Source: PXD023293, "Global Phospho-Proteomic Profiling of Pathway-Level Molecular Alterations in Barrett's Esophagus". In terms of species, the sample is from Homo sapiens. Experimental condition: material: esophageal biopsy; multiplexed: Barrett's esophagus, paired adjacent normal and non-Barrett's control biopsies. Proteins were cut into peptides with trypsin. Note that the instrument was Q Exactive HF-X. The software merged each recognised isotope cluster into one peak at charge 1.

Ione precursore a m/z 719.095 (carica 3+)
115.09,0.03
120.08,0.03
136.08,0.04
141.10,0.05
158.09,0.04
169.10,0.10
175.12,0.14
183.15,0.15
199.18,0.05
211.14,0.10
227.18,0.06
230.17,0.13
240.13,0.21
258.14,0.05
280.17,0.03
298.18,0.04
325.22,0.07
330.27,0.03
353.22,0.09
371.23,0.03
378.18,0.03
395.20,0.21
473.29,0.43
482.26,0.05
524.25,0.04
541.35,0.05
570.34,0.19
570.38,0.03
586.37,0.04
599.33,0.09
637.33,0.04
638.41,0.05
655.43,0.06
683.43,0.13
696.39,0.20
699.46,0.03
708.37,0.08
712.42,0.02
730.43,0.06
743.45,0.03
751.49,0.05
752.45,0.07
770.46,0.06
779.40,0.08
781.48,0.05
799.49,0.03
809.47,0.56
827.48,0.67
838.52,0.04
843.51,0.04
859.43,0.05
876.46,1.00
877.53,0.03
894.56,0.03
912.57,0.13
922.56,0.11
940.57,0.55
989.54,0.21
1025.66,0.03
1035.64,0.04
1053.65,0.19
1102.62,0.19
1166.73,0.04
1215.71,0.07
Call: K(+229.16)DPLSGLLLLPAALEGYR, probability 99%
Chemical formula: C97[13C]4H168N23[15N]O27; Explained intensity: 87%; Bond coverage: 15 of 17; Species: Homo sapiens; Measured neutral mass: 2154.263 Da
Explained peaks:
  136.08 imm. Y
  141.10 int. PA-CO
  158.09 y1-NH3
  169.10 int. PA
  175.12 y1
  183.15 int. PL-CO
  199.18 int. LL-CO
  211.14 int. PL
  227.18 int. LL
  230.17 intact tag
  240.13 int. PAA
  258.14 int. LSG
  280.17 int. PLS-H2O
  298.18 int. PLS
  330.27 a1
  353.22 int. LPAA
  371.23 int. LSGL
  378.18 y3-NH3
  395.20 y3
  473.29 b2
  482.26 int. PAALE
  524.25 y4
  570.34 b3
  637.33 y5
  655.43 a4
  683.43 b4
  708.37 y6
  752.45 b5-H2O
  770.46 b5
  779.40 y7
  799.49 a6
  809.47 b6-H2O
  827.48 b6
  859.43 y8-NH3
  876.46 y8
  912.57 a7
  922.56 b7-H2O
  940.57 b7
  989.54 y9
  1025.66 a8
  1035.64 b8-H2O
  1053.65 b8
  1102.62 y10
  1166.73 b9
  1215.71 y11